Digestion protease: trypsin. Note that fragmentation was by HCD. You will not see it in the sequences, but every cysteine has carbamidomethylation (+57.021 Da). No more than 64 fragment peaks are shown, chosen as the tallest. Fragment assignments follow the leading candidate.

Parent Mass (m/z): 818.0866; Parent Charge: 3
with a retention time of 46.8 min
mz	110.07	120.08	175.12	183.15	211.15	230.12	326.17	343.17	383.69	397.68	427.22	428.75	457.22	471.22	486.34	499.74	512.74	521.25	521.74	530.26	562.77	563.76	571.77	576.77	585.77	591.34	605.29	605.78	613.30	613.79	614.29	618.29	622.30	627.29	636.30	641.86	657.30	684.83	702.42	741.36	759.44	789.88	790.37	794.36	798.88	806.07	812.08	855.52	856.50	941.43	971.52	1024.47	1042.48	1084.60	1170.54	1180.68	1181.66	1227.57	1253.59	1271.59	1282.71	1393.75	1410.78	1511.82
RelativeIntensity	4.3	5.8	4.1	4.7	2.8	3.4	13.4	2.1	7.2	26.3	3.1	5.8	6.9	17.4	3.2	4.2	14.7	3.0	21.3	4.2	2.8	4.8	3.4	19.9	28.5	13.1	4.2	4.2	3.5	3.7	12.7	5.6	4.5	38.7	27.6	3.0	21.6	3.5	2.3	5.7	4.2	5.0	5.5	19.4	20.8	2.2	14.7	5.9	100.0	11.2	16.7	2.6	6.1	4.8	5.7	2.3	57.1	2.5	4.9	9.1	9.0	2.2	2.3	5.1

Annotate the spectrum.
175.12: y1 +R
486.34: y4 +VLV
702.42: y6 +SQ[+0.9840]
759.44: y7 +G
856.50: y8 +P
428.75: y8 2+
971.52: y9 +D
1084.60: y10 +L
1181.66: y11 +P
591.34: y11 2+
1282.71: y12 +T
641.86: y12 2+
1410.78: y13 +Q
1511.82: y14 +T
343.17: b3 +RGE
657.30: b6 +QAD
794.36: b7 +H
397.68: b7 2+
941.43: b8 +F
471.22: b8 2+
1042.48: b9 +T
521.74: b9 2+
1170.54: b10 +Q
585.77: b10 2+
1271.59: b11 +T
636.30: b11 2+
684.83: b12 2+ +P
741.36: b13 2+ +L
798.88: b14 2+ +D
1393.75: y13-NH3
1024.47: b9-H2O
512.74: b9-H2O 2+
576.77: b10-H2O 2+
627.29: b11-H2O 2+
789.88: b14-H2O 2+
790.37: b14-NH3 2+
812.08: p-H2O 3+
183.15: int PL-CO
211.15: int PL
230.12: int TQ
326.17: int PLD
427.22: int TPLD
110.07: immonium H
120.08: immonium F

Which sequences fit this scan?
- RGEQADHFTQTPLDPGSQ[+0.9840]VLVR (99%)

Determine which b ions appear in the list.
b3, b6, b7, b8, b9, b10, b11, b12, b13 and b14.

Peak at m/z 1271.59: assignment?
m/z 1271.59 represents b11, namely the first 11 residues (RGEQADHFTQT), charge 1+.